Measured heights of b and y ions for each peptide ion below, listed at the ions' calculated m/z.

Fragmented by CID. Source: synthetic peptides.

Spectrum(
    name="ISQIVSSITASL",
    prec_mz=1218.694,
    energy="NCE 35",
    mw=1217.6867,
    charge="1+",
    mz_values=[442.266, 541.334, 628.366, 678.367, 715.398, 777.435, 828.483, 929.530, 1000.567, 1018.578, 1087.599],
    intensity_values=[3, 8, 7, 10, 11, 8, 48, 21, 100, 3, 77],
    ion=["b4", "b5", "b6", "y7", "b7", "y8", "b8", "b9", "b10", "y10", "b11"]
)

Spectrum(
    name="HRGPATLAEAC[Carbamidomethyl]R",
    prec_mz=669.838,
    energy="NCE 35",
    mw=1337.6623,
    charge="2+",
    mz_values=[294.167, 335.150, 351.189, 402.727, 406.187, 467.249, 494.748, 502.767, 519.279, 535.229, 582.783, 601.309, 606.266, 620.326, 719.350, 733.410, 804.448, 820.398, 891.435, 933.490, 988.488, 1004.527, 1045.510, 1164.558],
    intensity_values=[23, 3, 1, 3, 39, 4, 2, 4, 4, 3, 6, 18, 11, 3, 5, 6, 10, 7, 4, 45, 17, 8, 100, 5],
    ion=["b2", "y2", "b3", "b8(2+)", "y3", "b9(2+)", "y9(2+)", "b10(2+)", "b5", "y4", "b11(2+)", "y11(2+)", "y5", "b6", "y6", "b7", "b8", "y7", "y8", "b9", "y9", "b10", "y10", "b11"]
)

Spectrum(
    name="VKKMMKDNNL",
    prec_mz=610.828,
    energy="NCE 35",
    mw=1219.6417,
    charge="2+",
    mz_values=[228.171, 302.158, 356.266, 360.188, 373.724, 433.199, 475.215, 487.306, 488.259, 497.246, 545.281, 561.294, 603.310, 618.347, 734.350, 746.442, 861.469, 865.391, 993.486],
    intensity_values=[6, 2, 100, 5, 2, 1, 2, 6, 9, 16, 17, 48, 3, 1, 14, 7, 5, 18, 32],
    ion=["b2", "y5(2+)", "b3", "y3", "b6(2+)", "y7(2+)", "y4", "b4", "b8(2+)", "y8(2+)", "b9(2+)", "y9(2+)", "y5", "b5", "y6", "b6", "b7", "y7", "y8"]
)

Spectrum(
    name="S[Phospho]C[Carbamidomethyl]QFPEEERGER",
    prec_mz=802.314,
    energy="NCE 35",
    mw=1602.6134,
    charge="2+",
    mz_values=[328.036, 361.183, 456.095, 501.236, 517.284, 574.770, 603.163, 622.226, 638.799, 646.327, 700.216, 715.258, 718.815, 775.369, 958.301, 1001.465, 1148.533, 1243.445, 1429.509],
    intensity_values=[1, 3, 4, 14, 10, 26, 5, 1, 17, 13, 1, 3, 100, 11, 1, 16, 2, 2, 3],
    ion=["b2", "y3", "b3", "y8(2+)", "y4", "y9(2+)", "b4", "b9(2+)", "y10(2+)", "y5", "b5", "b11(2+)", "y11(2+)", "y6", "b7", "y8", "y9", "b9", "b11"]
)

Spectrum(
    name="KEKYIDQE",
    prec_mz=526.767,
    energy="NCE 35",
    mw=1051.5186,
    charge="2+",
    mz_values=[258.145, 276.119, 386.240, 389.211, 391.146, 453.240, 462.719, 504.230, 549.303, 662.387, 667.293, 777.414, 795.388, 905.473, 924.431],
    intensity_values=[49, 29, 14, 20, 20, 37, 10, 29, 8, 37, 16, 100, 16, 16, 47],
    ion=["b2", "y2", "b3", "b6(2+)", "y3", "b7(2+)", "y7(2+)", "y4", "b4", "b5", "y5", "b6", "y6", "b7", "y7"]
)

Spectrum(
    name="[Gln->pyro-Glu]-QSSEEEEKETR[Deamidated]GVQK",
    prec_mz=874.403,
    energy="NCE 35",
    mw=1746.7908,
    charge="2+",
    mz_values=[275.171, 431.261, 465.688, 530.209, 544.189, 580.733, 602.812, 659.276, 667.333, 673.231, 687.786, 689.394, 731.855, 737.321, 775.371, 801.350, 802.274, 818.437, 930.369, 946.532, 1059.411, 1075.574, 1160.459, 1204.617, 1317.544, 1473.634, 1601.693],
    intensity_values=[3, 100, 2, 3, 6, 2, 5, 9, 8, 4, 8, 14, 5, 2, 10, 3, 10, 14, 1, 13, 26, 4, 9, 3, 6, 2, 2],
    ion=["y2", "y4", "b8(2+)", "b9(2+)", "b5", "b10(2+)", "y10(2+)", "b11(2+)", "y11(2+)", "b6", "b12(2+)", "y6", "y12(2+)", "b13(2+)", "y13(2+)", "b14(2+)", "b7", "y7", "b8", "y8", "b9", "y9", "b10", "y10", "b11", "b13", "b14"]
)

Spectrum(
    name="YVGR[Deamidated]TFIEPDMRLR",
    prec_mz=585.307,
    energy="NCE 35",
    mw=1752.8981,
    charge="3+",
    mz_values=[263.139, 288.203, 394.216, 458.737, 477.246, 515.279, 575.345, 578.293, 639.337, 717.880, 725.362, 746.390, 787.424, 795.925, 1179.568],
    intensity_values=[8, 5, 5, 3, 2, 5, 1, 2, 29, 3, 6, 100, 2, 5, 1],
    ion=["b2", "y2", "y6(2+)", "y7(2+)", "b4", "y8(2+)", "y4", "b5", "y10(2+)", "y11(2+)", "b6", "y12(2+)", "y6", "y13(2+)", "b10"]
)

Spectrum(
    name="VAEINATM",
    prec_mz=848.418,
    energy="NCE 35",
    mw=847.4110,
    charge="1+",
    mz_values=[251.106, 300.155, 413.239, 436.186, 527.282, 549.270, 598.320, 678.313, 699.367, 749.350],
    intensity_values=[1, 7, 12, 17, 26, 19, 100, 11, 99, 1],
    ion=["y2", "b3", "b4", "y4", "b5", "y5", "b6", "y6", "b7", "y7"]
)

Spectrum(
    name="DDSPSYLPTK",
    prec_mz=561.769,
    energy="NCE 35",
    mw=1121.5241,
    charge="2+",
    mz_values=[231.061, 248.160, 311.184, 318.093, 345.213, 354.700, 403.226, 415.146, 446.742, 458.297, 502.178, 504.256, 621.361, 665.241, 708.393, 778.325, 805.445, 875.378, 892.477, 976.426],
    intensity_values=[27, 2, 2, 36, 73, 1, 54, 5, 68, 48, 5, 15, 8, 19, 11, 37, 100, 3, 25, 3],
    ion=["b2", "y2", "y5(2+)", "b3", "y3", "y6(2+)", "y7(2+)", "b4", "y8(2+)", "y4", "b5", "y9(2+)", "y5", "b6", "y6", "b7", "y7", "b8", "y8", "b9"]
)

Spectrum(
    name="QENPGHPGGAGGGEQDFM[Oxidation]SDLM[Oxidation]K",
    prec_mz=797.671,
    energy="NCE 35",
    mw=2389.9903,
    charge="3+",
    mz_values=[258.108, 294.148, 372.151, 378.667, 407.232, 437.694, 452.201, 501.723, 509.715, 522.259, 526.226, 573.744, 609.291, 623.266, 638.265, 663.284, 666.776, 687.295, 695.287, 723.797, 744.809, 756.327, 759.316, 760.337, 787.827, 818.343, 864.864, 874.380, 891.860, 903.395, 933.393, 935.376, 945.417, 961.904, 992.890, 1002.439, 1010.430, 1018.422, 1049.432, 1059.460, 1067.452, 1122.950, 1131.973, 1146.481, 1245.524, 1446.588],
    intensity_values=[3, 3, 3, 1, 9, 7, 4, 9, 3, 10, 1, 7, 22, 4, 3, 10, 3, 7, 4, 6, 15, 22, 7, 3, 10, 3, 100, 7, 4, 25, 7, 4, 4, 7, 9, 9, 65, 35, 4, 6, 43, 7, 3, 12, 1, 1],
    ion=["b2", "y2", "b3", "y6(2+)", "y3", "b9(2+)", "y7(2+)", "b11(2+)", "y8(2+)", "y4", "b5", "y9(2+)", "y5", "b14(2+)", "y10(2+)", "b6", "y11(2+)", "b15(2+)", "y12(2+)", "y13(2+)", "b16(2+)", "y6", "y14(2+)", "b7", "y15(2+)", "b17(2+)", "y17(2+)", "b9", "b18(2+)", "y7", "y18(2+)", "b19(2+)", "b10", "y19(2+)", "b20(2+)", "b11", "y20(2+)", "y8", "b21(2+)", "b12", "y21(2+)", "b22(2+)", "y22(2+)", "y9", "b14", "y13"]
)

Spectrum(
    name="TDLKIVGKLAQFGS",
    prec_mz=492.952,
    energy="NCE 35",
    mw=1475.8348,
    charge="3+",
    mz_values=[163.071, 217.082, 310.140, 330.166, 335.710, 375.711, 404.222, 428.269, 438.198, 453.756, 458.261, 484.811, 509.235, 510.298, 520.329, 571.345, 574.345, 584.358, 622.320, 630.887, 657.893, 670.413, 686.403, 688.401, 727.435, 807.436, 855.530],
    intensity_values=[7, 27, 17, 6, 5, 1, 4, 17, 19, 5, 100, 14, 5, 1, 42, 13, 2, 76, 55, 20, 94, 41, 90, 5, 12, 4, 6],
    ion=["y2", "b2", "y3", "b3", "b6(2+)", "y7(2+)", "y8(2+)", "b8(2+)", "y4", "y9(2+)", "b4", "b9(2+)", "y5", "y10(2+)", "b10(2+)", "b5", "y11(2+)", "b11(2+)", "y6", "y12(2+)", "b12(2+)", "b6", "b13(2+)", "y13(2+)", "b7", "y8", "b8"]
)

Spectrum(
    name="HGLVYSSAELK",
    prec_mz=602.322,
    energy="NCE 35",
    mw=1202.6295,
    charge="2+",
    mz_values=[195.088, 260.197, 308.172, 372.687, 389.239, 399.206, 407.240, 408.206, 460.277, 472.727, 529.269, 547.309, 570.303, 634.341, 657.336, 744.367, 797.404, 815.405, 896.472, 944.447, 1009.556, 1057.531, 1066.578],
    intensity_values=[30, 29, 35, 2, 5, 5, 48, 9, 4, 2, 1, 7, 19, 23, 5, 5, 100, 11, 88, 83, 67, 30, 81],
    ion=["b2", "y2", "b3", "b7(2+)", "y3", "y7(2+)", "b4", "b8(2+)", "y4", "b9(2+)", "b10(2+)", "y5", "b5", "y6", "b6", "b7", "y7", "b8", "y8", "b9", "y9", "b10", "y10"]
)

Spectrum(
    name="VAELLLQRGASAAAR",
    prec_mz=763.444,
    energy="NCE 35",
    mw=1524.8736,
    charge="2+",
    mz_values=[246.156, 300.155, 317.193, 380.215, 388.230, 413.239, 444.244, 475.262, 490.798, 500.786, 526.324, 546.299, 557.328, 569.833, 603.321, 605.351, 613.870, 639.408, 640.870, 676.388, 678.391, 713.910, 767.466, 887.481, 923.567, 980.589, 1000.565, 1051.626, 1113.649, 1138.658, 1209.695, 1226.733, 1280.732, 1351.769],
    intensity_values=[1, 14, 2, 1, 6, 13, 2, 10, 1, 3, 14, 7, 6, 2, 58, 5, 100, 7, 2, 1, 6, 6, 2, 3, 21, 5, 3, 12, 1, 8, 21, 1, 15, 45],
    ion=["y2", "b3", "y3", "y8(2+)", "y4", "b4", "y9(2+)", "y5", "b9(2+)", "y10(2+)", "b5", "y6", "y11(2+)", "b11(2+)", "y7", "b12(2+)", "y12(2+)", "b6", "b13(2+)", "b14(2+)", "y13(2+)", "y14(2+)", "b7", "y9", "b8", "b9", "y10", "b10", "y11", "b11", "b12", "y12", "b13", "b14"]
)

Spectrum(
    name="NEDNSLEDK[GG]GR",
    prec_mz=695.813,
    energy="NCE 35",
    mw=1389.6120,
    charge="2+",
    mz_values=[232.140, 244.093, 359.120, 359.678, 459.736, 473.163, 474.278, 516.757, 560.195, 574.271, 580.247, 589.305, 638.792, 673.279, 718.348, 802.321, 831.432, 917.348, 918.464, 1032.507, 1147.534, 1159.486, 1216.508],
    intensity_values=[24, 27, 19, 5, 3, 15, 100, 15, 22, 48, 2, 74, 96, 39, 90, 13, 63, 39, 65, 42, 53, 15, 5],
    ion=["y2", "b2", "b3", "y5(2+)", "y7(2+)", "b4", "y3", "y8(2+)", "b5", "y9(2+)", "b9(2+)", "y4", "y10(2+)", "b6", "y5", "b7", "y6", "b8", "y7", "y8", "y9", "b9", "b10"]
)